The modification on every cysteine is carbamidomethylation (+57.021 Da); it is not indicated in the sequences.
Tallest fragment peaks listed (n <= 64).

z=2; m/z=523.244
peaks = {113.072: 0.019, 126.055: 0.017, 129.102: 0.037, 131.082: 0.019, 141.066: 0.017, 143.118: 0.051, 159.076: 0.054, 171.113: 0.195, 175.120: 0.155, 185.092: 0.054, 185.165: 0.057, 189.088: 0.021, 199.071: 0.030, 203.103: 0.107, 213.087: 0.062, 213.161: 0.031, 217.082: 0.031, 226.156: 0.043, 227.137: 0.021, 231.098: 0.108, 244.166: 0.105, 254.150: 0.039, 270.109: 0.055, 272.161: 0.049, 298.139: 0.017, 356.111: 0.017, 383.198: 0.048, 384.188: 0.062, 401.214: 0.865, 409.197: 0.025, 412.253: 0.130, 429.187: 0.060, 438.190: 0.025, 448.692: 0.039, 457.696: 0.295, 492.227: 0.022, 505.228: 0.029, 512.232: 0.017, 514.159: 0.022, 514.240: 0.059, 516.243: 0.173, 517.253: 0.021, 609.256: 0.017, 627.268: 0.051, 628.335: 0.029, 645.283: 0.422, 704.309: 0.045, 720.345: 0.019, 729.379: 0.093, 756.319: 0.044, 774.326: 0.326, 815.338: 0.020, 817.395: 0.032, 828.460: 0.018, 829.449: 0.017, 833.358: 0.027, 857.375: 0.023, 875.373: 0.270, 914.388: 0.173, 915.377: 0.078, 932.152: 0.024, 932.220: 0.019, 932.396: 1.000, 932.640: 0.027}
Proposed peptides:
1. IGTEEDPER (confidence 99%)
Molecular formula: C42H68N12O19; Matched intensity: 74%; Backbone bonds with an ion: 6 of 8; Protein: L-lactate dehydrogenase (RvY_10496-1, A0A1D1VKQ3); Residues: 220-228; Organism: Ramazzottius varieornatus; Observed mass: 1044.473 Da; Stretches of unproven order: P7-E8
Ion assignments: y1 at 175.120, y3 at 401.214, y4 at 516.243, y6 at 774.326, y7 at 875.373, y7^2 at 438.190, y8 at 932.396, b2 at 171.113, b3 at 272.161, y3-NH3 at 384.188, y6-H2O at 756.319, y7-H2O^2 at 429.187, y8-H2O at 914.388, y8-NH3 at 915.377, y8-H2O^2 at 457.696, b3-H2O at 254.150, b5-H2O at 512.232, b6-H2O at 627.268, a2 at 143.118, a3 at 244.166, precursor-H2O^2 at 514.240, int GT-CO at 131.082, int GT-H2O at 141.066, int GT at 159.076, int DP-CO at 185.092, int TE-CO at 203.103, int DP at 213.087, int TE at 231.098

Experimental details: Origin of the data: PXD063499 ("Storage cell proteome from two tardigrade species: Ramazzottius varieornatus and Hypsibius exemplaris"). The study's record names Ramazzottius varieornatus and Hypsibius exemplaris. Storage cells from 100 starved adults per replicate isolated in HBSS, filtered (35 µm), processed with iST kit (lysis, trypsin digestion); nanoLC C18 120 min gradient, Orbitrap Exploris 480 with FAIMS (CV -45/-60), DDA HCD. Sample details: material: storage cells; treatment: starved 48 h. Cleavage enzyme: trypsin. The spectra come from Orbitrap Exploris 480, and fragmentation was by HCD.